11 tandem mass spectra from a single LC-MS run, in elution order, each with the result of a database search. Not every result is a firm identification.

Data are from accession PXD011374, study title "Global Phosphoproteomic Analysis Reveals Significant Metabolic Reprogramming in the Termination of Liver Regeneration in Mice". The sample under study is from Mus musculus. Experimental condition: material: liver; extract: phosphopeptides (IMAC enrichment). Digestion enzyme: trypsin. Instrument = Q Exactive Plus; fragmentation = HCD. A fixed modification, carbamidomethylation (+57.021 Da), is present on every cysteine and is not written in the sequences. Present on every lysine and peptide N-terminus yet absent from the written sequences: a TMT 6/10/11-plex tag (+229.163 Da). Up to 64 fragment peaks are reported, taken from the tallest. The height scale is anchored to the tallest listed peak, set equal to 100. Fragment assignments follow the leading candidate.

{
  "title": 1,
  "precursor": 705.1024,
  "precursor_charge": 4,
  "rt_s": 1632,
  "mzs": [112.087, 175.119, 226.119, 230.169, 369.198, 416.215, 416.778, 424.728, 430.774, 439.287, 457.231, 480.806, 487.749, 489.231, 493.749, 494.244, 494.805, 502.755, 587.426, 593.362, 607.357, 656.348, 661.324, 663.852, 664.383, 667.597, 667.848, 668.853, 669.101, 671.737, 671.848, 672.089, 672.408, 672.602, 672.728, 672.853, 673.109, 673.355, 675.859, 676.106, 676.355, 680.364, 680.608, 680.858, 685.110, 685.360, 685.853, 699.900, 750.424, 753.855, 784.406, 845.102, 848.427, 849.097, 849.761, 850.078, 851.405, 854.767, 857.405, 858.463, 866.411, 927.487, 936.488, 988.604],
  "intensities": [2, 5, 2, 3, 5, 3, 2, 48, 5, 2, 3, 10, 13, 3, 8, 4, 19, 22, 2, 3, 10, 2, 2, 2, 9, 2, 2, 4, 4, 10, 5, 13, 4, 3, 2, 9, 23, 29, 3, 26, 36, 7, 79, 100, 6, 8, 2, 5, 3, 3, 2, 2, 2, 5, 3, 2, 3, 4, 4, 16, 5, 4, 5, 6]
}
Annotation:
- 175.119: y1 +R
- 369.198: y3 +HG
- 424.728: y7^2+
- 587.426: b1 +K
- 430.774: b3^2+ +LC
- 988.604: b4 +Q
- 494.805: b4^2+
- 607.357: b6^2+ +PQ
- 664.383: b7^2+ +N
- 699.900: b8^2+ +A
- 750.424: b9^2+ +T
- 858.463: b11^2+ +TD
- 416.215: y7-17^2+
- 502.755: y9-98^2+
- 753.855: y14-98^2+
- 866.411: y16-98^2+
- 936.488: b13-98^2+
- 680.608: p-98^4+
- 112.087: immonium R-17
- 230.169: intact tag
- 680.858: p-98^4+ M+1
Best match: KLCQPQNATTDSS(ph)PPREHGR, probability 90%; alternatively KLCQPQNATTDS(ph)SPPREHGR, probability 10%
The site of the modification is ambiguous.
Modified residues: phosphorylation on S13
Molecular formula: C108[13C]8H192N35[15N]2O40PS
Precursor mass error: +0.4 ppm
Protein match: RNA polymerase II elongation factor ELL (Ell, O08856)
Order taken from the database: L2-C3, P5-Q6, T10-D11, S12-S13, P14-E17, H18-G19

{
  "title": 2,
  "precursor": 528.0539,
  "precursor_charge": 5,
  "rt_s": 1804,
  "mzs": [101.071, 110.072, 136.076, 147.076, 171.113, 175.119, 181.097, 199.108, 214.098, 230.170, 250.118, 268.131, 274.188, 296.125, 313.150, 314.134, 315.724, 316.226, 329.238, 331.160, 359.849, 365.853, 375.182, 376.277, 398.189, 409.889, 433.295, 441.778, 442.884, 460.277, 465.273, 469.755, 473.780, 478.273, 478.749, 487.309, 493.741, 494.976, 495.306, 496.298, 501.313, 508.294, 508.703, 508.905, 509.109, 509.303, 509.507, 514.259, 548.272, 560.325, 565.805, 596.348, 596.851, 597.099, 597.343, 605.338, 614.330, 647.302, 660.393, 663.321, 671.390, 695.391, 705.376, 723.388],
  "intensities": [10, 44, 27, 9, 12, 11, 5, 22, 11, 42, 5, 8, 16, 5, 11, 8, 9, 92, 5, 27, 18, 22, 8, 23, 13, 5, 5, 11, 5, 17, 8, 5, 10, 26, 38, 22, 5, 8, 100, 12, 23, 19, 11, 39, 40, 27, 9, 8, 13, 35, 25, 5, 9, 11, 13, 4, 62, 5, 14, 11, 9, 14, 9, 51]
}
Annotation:
- 376.277: y1 +K
- 316.226: y3^2+ +VR
- 473.780: y6^2+ +AED
- 663.321: y9^2+ +PDS(ph)
- 329.238: b1 +V
- 460.277: b2 +M
- 597.343: b3 +H
- 493.741: b6^2+ +TQC
- 375.182: b7^3+ +H
- 465.273: y6-17^2+
- 508.294: y7-98^2+
- 548.272: y7-18^2+
- 565.805: y8-98^2+
- 614.330: y9-98^2+
- 647.302: b9-18^2+
- 296.125: int(TPD-18)
- 314.134: int(TPD)
- 101.071: immonium Q
- 110.072: immonium H
- 230.170: intact tag
Best match: VMHTQCHSTPDS(ph)AEDVRK, probability 95%
Modified residues: phosphorylation on S12
Molecular formula: C100[13C]8H177N30[15N]2O38PS2
Precursor mass error: +1.6 ppm
Protein match: Alpha-2-HS-glycoprotein (Ahsg, P29699)
Order taken from the database: T4-C6, S8-T9, P10-S12, A13-D15, V16-R17

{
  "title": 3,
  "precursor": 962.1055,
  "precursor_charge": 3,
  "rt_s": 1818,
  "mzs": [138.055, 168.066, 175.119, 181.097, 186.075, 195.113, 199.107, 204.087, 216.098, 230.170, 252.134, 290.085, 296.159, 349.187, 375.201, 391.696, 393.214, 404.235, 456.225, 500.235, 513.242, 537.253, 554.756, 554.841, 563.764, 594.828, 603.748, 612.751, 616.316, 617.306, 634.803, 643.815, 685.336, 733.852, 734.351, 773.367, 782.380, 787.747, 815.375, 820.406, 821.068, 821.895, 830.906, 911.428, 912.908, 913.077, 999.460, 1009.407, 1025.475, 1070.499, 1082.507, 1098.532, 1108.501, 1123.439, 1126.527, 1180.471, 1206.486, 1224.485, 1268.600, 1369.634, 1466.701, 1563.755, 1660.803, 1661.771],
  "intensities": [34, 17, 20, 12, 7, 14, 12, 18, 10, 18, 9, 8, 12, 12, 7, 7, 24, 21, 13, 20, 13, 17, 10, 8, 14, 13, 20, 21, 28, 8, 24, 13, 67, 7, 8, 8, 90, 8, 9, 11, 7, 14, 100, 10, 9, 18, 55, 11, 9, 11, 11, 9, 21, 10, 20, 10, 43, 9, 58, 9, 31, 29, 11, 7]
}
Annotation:
- 175.119: y1 +R
- 815.375: y8
- 999.460: y10 +PS
- 500.235: y10^2+
- 1070.499: y11 +A
- 1268.600: y13 +PT
- 634.803: y13^2+
- 1369.634: y14 +T
- 1466.701: y15 +P
- 733.852: y15^2+
- 1563.755: y16 +P
- 782.380: y16^2+
- 1660.803: y17 +P
- 830.906: y17^2+
- 404.235: b2 +SS
- 616.316: b4 +PD
- 1009.407: b7 +S(ph)PE
- 773.367: y16-18^2+
- 821.895: y17-18^2+
- 911.428: b7-98
- 1025.475: b8-98
- 1126.527: b9-98
- 1206.486: b9-18
- 181.097: int(TP-18)
- 195.113: int(PP)
- 199.107: int(TP)
- 216.098: int(NT)
- 296.159: int(TPP)
- 393.214: int(TPPP)
- 230.170: intact tag
- 734.351: y15^2+ M+1
Best match: SSPDS(ph)PENTPPPTPTAPSSGSQHSGR, probability 99%
Modified residues: phosphorylation on S5
Molecular formula: C113[13C]4H184N34[15N]O48P
Precursor mass error: +2.5 ppm
Protein match: SPT3, SAGA and STAGA complex component (Supt3, B0QZW4)
Order taken from the database: S1-S2, P3-D4, S5-E7, N8-T9, P14-T15, P17-S18, S19-G25

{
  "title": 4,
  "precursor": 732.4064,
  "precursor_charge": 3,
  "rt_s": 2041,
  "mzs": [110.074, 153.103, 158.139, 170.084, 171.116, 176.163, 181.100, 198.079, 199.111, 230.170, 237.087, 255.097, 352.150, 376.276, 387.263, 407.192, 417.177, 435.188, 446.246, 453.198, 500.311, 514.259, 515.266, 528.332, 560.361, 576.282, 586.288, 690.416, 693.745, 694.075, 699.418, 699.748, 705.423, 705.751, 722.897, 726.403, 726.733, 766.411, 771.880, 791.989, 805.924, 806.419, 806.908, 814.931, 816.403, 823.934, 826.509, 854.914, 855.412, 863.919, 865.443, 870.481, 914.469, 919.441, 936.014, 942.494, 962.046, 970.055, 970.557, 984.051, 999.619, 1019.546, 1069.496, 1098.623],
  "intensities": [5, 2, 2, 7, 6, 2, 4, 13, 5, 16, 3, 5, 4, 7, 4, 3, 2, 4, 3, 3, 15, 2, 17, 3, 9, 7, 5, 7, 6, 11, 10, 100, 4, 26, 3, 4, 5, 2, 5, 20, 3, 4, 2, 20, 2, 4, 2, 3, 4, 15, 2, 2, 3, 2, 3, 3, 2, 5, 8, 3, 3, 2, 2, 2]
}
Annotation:
- 376.276: y1 +K
- 387.263: y4^2+ +QLR
- 999.619: y6 +PE
- 500.311: y6^2+
- 791.989: y9^2+ +PKE
- 528.332: y9^3+
- 446.246: b2 +SE
- 515.266: b3-98
- 1098.623: b6-98
- 699.748: p-98^3+
- 726.403: p-18^3+
- 726.733: p-17^3+
- 230.170: intact tag
Best match: SES(ph)PKEPEQLRK, probability 90%
Modified residues: phosphorylation on S3
Molecular formula: C84[13C]12H163N21[15N]3O31P
Precursor mass error: +0.3 ppm
Protein match: Heterogeneous nuclear ribonucleoprotein A1 (Hnrnpa1, P49312)
Order taken from the database: S1-E2, P4-E6, P7-E8, Q9-R11

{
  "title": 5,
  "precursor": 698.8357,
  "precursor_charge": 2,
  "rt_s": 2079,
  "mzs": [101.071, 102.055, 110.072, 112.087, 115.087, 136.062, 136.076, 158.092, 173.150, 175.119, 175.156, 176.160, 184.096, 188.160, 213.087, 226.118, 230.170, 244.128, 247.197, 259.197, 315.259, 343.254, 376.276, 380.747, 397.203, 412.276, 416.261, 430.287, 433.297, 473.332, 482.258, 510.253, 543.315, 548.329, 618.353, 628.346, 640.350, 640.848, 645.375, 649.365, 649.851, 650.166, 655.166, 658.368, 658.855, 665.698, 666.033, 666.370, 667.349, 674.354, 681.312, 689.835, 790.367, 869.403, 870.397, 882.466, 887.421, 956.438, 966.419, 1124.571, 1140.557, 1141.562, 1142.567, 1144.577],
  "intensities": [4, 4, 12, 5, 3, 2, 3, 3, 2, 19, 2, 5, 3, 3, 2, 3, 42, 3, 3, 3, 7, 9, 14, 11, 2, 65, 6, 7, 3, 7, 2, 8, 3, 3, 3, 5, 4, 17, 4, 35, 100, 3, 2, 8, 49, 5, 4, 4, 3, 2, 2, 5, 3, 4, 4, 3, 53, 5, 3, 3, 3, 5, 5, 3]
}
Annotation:
- 175.119: y1 +R
- 790.367: y8
- 887.421: y9 +P
- 343.254: b1 +L
- 510.253: b2 +S(ph)
- 158.092: y1-17
- 869.403: y9-18
- 870.397: y9-17
- 956.438: y10-98
- 412.276: b2-98
- 1124.571: b10-98
- 315.259: a1
- 482.258: a2
- 649.851: p-98^2+
- 689.835: p-18^2+
- 102.055: immonium E
- 112.087: immonium R-17
- 230.170: intact tag
Best match: LS(ph)PPASSGSER, probability 90%
Modified residues: phosphorylation on S2
Molecular formula: C52[13C]4H95N15[15N]O23P
Precursor mass error: -2.1 ppm
Protein match: Carbohydrate-responsive element-binding protein (Mlxipl, Q99MZ3)
Order taken from the database: P4-E10

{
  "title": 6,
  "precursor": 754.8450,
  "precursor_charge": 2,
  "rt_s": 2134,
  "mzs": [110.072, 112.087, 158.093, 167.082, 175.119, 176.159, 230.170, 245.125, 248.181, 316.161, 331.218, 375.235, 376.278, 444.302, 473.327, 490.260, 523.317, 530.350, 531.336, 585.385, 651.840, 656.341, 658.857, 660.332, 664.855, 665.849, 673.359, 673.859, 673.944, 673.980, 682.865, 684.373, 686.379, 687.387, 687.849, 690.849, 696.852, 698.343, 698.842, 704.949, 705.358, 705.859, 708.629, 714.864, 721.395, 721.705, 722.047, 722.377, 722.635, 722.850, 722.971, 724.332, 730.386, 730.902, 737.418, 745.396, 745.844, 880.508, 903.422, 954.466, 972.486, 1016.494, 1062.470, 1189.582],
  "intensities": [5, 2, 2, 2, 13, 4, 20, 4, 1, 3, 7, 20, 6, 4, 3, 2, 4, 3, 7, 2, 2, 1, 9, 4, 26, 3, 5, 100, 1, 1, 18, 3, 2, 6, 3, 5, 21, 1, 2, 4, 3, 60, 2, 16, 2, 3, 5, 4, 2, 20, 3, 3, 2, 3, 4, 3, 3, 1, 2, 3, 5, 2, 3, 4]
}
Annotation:
- 175.119: y1 +R
- 375.235: y3 +LS
- 490.260: y4 +D
- 724.332: y6 +SM(ox)
- 331.218: b1 +T
- 444.302: b2 +L
- 531.336: b3 +S
- 698.343: b4 +S(ph)
- 158.093: y1-17
- 245.125: y2-17
- 660.332: y6-64
- 687.387: b5-98
- 705.859: p-98^2+
- 722.850: p-64^2+
- 745.844: p-18^2+
- 112.087: immonium R-17
- 230.170: intact tag
Best match: TLSS(ph)SSM(ox)DLSR, probability 55%; alternatively TLSSS(ph)SM(ox)DLSR, probability 35%
The site of the modification is ambiguous.
Protein match: Kinesin light chain (Klc2, Q91YS4)

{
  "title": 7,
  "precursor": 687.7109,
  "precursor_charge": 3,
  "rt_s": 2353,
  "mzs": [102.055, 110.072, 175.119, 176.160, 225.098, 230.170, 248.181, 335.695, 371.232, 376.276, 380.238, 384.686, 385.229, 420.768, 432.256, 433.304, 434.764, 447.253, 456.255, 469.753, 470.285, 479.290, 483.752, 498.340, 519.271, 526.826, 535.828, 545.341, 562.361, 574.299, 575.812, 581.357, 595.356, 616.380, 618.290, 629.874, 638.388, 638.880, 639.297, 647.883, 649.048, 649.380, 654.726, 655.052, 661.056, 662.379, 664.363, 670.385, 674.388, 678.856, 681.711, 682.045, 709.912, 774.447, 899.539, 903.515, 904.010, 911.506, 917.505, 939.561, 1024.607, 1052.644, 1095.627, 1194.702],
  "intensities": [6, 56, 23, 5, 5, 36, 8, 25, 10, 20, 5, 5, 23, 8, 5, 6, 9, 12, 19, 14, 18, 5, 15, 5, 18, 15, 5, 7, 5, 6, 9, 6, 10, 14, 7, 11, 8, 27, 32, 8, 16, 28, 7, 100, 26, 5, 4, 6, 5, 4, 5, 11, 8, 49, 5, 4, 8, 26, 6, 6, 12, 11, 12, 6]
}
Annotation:
- 175.119: y1 +R
- 432.256: y4 +VAS
- 545.341: y5 +L
- 616.380: y6 +A
- 774.447: y8 +SA
- 911.506: y9 +H
- 456.255: y9^2+
- 1095.627: y11 +AL
- 1194.702: y12 +V
- 384.686: b4^2+
- 483.752: b6^2+ +VV
- 519.271: b7^2+ +A
- 575.812: b8^2+ +L
- 447.253: y9-18^2+
- 670.385: b4-98
- 335.695: b4-98^2+
- 385.229: b5-98^2+
- 434.764: b6-98^2+
- 939.561: b7-98
- 470.285: b7-98^2+
- 1052.644: b8-98
- 526.826: b8-98^2+
- 595.356: b9-98^2+
- 678.856: b10-18^2+
- 674.388: b11-98^2+
- 709.912: b12-98^2+
- 655.052: p-98^3+
- 681.711: p-18^3+
- 225.098: int(HS)
- 371.232: int(LVAS)
- 110.072: immonium H
- 230.170: intact tag
- 682.045: p-18^3+ M+1
Best match: S(ph)RQSVVALHSAALVASR, probability 65%; alternatively SRQS(ph)VVALHSAALVASR, probability 30%
The site of the modification is ambiguous.
Protein match: Protein phosphatase Slingshot homolog 3 (Ssh3, Q8K330)

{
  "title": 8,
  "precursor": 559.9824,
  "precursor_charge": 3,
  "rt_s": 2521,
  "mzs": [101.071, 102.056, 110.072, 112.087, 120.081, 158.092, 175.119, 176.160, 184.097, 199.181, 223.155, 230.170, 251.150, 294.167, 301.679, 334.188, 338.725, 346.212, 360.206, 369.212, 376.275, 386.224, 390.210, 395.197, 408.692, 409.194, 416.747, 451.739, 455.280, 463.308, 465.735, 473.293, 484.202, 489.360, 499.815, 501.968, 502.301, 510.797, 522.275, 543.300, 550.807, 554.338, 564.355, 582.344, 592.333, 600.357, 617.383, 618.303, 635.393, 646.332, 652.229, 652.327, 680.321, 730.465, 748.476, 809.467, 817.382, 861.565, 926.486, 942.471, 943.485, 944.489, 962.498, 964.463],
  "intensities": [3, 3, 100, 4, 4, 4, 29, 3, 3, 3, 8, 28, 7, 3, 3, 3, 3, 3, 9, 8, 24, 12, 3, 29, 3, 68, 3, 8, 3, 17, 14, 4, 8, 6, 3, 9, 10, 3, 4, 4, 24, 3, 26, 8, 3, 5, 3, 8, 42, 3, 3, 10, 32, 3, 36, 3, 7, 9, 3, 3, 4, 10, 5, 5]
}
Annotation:
- 376.275: y1 +K
- 463.308: y2 +S
- 564.355: y3 +T
- 635.393: y4 +A
- 748.476: y5 +I
- 861.565: y6 +I
- 499.815: y7^2+ +H
- 484.202: b2 +SS(ph)
- 680.321: b4 +PV
- 817.382: b5 +H
- 409.194: b5^2+
- 465.735: b6^2+ +I
- 522.275: b7^2+ +I
- 223.155: y2-18^2+
- 617.383: y4-18
- 730.465: y5-18
- 386.224: b2-98
- 582.344: b4-98
- 360.206: b5-98^2+
- 416.747: b6-98^2+
- 473.293: b7-98^2+
- 652.327: a4
- 251.150: int(HI)
- 334.188: int(PVH)
- 110.072: immonium H
- 230.170: intact tag
Best match: SS(ph)PVHIIATSK, probability 65%; alternatively S(ph)SPVHIIATSK, probability 35%
The site of the modification is ambiguous.
Protein match: HMG box-containing protein 1 (Hbp1, Q8R316)

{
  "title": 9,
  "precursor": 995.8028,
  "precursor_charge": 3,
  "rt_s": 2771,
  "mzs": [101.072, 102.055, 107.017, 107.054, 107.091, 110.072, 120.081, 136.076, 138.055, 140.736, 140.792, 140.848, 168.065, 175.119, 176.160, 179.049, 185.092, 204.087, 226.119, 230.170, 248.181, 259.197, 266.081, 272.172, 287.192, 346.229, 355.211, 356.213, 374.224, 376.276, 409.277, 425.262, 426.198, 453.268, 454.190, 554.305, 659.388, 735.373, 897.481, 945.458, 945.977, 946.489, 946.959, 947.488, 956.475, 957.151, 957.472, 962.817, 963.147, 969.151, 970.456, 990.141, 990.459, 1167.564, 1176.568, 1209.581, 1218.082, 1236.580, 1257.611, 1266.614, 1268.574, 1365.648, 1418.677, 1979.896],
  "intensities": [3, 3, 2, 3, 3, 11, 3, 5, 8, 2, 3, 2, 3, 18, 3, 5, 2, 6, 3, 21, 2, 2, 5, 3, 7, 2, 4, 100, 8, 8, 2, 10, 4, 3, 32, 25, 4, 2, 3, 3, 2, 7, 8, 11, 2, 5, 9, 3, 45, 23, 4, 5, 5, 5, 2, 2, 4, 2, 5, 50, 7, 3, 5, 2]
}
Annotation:
- 175.119: y1 +R
- 425.262: y3 +HL
- 554.305: y4 +E
- 1418.677: y12
- 945.458: y16^2+
- 1218.082: y21^2+
- 1266.614: y22^2+ +P
- 287.192: b1 +G
- 454.190: b2 +S(ph)
- 1257.611: y22-18^2+
- 356.213: b2-98
- 453.268: b3-98
- 735.373: b12-98^2+
- 1167.564: b20-98^2+
- 259.197: a1
- 426.198: a2
- 963.147: p-98^3+
- 185.092: int(SP)
- 355.211: int(RPT)
- 102.055: immonium E
- 110.072: immonium H
- 136.076: immonium Y
- 230.170: intact tag
Best match: GS(ph)PPPTYSPSMRPTYMSVADEHLR, probability 90%
Modified residues: phosphorylation on S2
Molecular formula: C124[13C]4H199N33[15N]O42PS2
Precursor mass error: +3.4 ppm
Protein match: Protein tweety homolog 2 (Ttyh2, Q3TH73)
Order taken from the database: P4-S8, P9-R12, P13-D20, H22-L23

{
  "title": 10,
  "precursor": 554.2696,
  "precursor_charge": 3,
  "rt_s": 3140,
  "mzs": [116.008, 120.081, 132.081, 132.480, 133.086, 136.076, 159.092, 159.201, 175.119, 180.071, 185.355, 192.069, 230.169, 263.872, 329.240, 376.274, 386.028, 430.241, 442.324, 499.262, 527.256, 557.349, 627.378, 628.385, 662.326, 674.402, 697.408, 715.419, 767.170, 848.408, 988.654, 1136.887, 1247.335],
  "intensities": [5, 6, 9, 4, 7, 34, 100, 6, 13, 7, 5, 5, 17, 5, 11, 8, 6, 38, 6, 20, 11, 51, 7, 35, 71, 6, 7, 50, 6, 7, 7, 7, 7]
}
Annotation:
- 175.119: y1 +R
- 430.241: y4 +PGT
- 329.240: b1 +V
- 442.324: b2 +L
- 557.349: b3 +D
- 628.385: b4 +A
- 715.419: b5 +S
- 499.262: y5-98
- 662.326: y6-98
- 848.408: y7-98
- 697.408: b5-18
- 136.076: immonium Y
- 159.092: immonium W
- 230.169: intact tag
Best match: VLDASWYS(ph)PGTR, probability 99%
Modified residues: phosphorylation on S8
Molecular formula: C69[13C]4H111N17[15N]O24P
Precursor mass error: +0.5 ppm
Protein match: Thiosulfate sulfurtransferase (Tst, P52196)
Order taken from the database: W6-S8, P9-T11

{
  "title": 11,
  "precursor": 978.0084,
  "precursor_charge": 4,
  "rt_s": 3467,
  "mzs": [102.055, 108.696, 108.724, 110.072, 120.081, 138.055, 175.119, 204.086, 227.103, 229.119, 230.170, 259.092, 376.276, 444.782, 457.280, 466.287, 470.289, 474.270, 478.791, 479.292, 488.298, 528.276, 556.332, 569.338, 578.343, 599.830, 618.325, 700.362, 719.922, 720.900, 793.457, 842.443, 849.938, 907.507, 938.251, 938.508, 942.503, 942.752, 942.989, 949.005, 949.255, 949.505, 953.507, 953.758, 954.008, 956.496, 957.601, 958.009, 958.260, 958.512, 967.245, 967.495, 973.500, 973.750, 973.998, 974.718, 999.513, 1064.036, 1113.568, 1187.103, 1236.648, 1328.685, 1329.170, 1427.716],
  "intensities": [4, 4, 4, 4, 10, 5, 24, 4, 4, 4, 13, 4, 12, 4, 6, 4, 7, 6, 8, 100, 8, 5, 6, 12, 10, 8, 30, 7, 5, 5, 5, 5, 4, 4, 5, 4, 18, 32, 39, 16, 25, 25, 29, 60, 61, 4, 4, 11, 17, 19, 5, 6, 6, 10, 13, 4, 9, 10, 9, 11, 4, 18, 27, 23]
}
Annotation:
- 175.119: y1 +R
- 474.270: y4 +AVE
- 700.362: y6 +PE
- 599.830: y11^2+
- 720.900: y13^2+ +LE
- 849.938: y15^2+ +EE
- 999.513: y18^2+ +LGE
- 1064.036: y19^2+ +E
- 1113.568: y20^2+ +V
- 1187.103: y21^2+ +F
- 1236.648: y22^2+ +V
- 1328.685: y24^2+ +PS
- 1427.716: y26^2+ +PT
- 444.782: b4^2+
- 528.276: b5^2+ +S(ph)
- 842.443: b11^2+
- 956.496: b13^2+ +VE
- 479.292: b5-98^2+
- 578.343: b7-98^2+
- 618.325: b7-18^2+
- 719.922: b10-98^2+
- 793.457: b11-98^2+
- 907.507: b13-98^2+
- 953.507: p-98^4+
- 973.500: p-18^4+
- 973.750: p-17^4+
- 227.103: int(PE)
- 229.119: int(VE)
- 259.092: int(EE)
- 102.055: immonium E
- 120.081: immonium F
- 230.170: intact tag
- 953.758: p-98^4+ M+1
- 954.008: p-98^4+ M+2
- 973.998: p-17^4+ M+1
Best match: AEKTS(ph)PTPSVFVELGEEELEAVTARPEAVER, probability 80%; alternatively AEKTSPT(ph)PSVFVELGEEELEAVTARPEAVER, probability 10%
The site of the modification is ambiguous.
Protein match: Bcl-2-like protein 13 (Bcl2l13, P59017)